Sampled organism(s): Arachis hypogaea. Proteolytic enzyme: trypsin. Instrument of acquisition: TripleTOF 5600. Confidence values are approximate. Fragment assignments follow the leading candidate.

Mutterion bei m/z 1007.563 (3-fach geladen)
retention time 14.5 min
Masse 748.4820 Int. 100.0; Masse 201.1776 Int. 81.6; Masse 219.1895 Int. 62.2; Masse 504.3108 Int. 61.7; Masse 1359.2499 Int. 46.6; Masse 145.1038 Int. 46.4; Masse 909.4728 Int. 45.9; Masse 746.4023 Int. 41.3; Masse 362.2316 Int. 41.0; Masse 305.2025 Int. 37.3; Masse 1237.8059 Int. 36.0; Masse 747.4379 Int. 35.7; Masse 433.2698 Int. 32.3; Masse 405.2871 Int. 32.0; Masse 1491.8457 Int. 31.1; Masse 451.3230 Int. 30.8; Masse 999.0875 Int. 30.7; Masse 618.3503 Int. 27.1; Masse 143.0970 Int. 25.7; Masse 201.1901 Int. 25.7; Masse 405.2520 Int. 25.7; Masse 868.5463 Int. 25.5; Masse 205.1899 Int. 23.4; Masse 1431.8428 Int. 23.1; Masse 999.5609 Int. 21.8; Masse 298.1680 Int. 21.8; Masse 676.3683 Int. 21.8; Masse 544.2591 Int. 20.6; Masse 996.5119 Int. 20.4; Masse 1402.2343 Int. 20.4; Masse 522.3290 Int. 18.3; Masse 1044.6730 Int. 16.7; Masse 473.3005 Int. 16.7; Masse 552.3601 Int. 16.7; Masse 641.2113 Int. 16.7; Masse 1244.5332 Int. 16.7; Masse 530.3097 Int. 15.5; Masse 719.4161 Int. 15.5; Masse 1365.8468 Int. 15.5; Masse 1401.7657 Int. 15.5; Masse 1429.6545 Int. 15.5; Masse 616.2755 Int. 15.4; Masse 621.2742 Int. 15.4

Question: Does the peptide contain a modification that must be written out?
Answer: The answer is yes: an iTRAQ 8-plex tag on the N-terminus, an iTRAQ 8-plex tag on K17 and an iTRAQ 8-plex tag on K21.

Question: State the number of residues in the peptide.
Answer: 21 residues in total.

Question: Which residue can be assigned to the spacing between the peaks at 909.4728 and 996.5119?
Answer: The spacing comes out at 87.0391. That corresponds to serine (S), residue mass 87.0320.

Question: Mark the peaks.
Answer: 362.2316 (b1) | 433.2698 (b2) | 451.3230 (y1) | 504.3108 (b3) | 552.3601 (y2) | 618.3503 (b4) | 746.4023 (b5) | 748.4820 (y4) | 868.5463 (y11^2) | 909.4728 (b6) | 996.5119 (b7) | 1237.8059 (y6) | 1365.8468 (y7) | 1429.6545 (b12)

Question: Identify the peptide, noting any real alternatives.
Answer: (itraq8)-GAANQYSSSDSGLLQGK(itraq8)PVTK(itraq8)
Reliability: 0.99

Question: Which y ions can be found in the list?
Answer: y1, y2, y4, y6, y7 and y11.

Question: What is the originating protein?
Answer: GBF-interacting protein 1 N-terminal domain-containing protein (Ahy_B03g061645, A0A444ZRL1), residues 108 to 128.

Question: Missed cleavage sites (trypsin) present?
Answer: The peptide contains none.

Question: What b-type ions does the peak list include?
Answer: b1, b2, b3, b4, b5, b6, b7 and b12.